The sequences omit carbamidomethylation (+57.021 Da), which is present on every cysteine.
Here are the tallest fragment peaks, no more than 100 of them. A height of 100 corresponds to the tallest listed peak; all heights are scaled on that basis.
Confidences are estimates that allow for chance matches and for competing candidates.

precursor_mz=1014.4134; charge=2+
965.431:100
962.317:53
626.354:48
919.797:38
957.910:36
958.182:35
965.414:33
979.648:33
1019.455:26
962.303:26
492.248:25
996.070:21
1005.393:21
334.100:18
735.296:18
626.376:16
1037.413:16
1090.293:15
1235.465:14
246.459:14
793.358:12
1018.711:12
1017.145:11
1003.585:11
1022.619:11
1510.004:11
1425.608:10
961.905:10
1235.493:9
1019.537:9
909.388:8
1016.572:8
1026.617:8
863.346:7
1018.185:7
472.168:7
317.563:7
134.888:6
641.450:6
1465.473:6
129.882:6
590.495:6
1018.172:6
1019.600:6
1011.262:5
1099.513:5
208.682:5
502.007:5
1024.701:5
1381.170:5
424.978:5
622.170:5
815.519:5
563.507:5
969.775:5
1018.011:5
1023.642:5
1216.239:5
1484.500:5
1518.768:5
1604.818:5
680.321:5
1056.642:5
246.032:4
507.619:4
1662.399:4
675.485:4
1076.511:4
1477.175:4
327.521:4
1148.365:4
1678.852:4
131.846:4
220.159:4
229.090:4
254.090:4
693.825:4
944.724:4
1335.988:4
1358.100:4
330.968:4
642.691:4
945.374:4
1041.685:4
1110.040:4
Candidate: RQLLDS(ph)DEEQEEDEGR, tentative, 60%; alternatively something unlisted, tentative, 40%
Fragment ions:
mz,ion
626.35,b5
793.36,b6
965.43,precursor-H3PO4^2
1005.39,precursor-H2O^2
1037.41,b8
1235.47,y10

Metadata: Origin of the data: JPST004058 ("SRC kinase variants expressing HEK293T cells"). The sample originates from Homo sapiens. The peptides come from proteins digested with trypsin.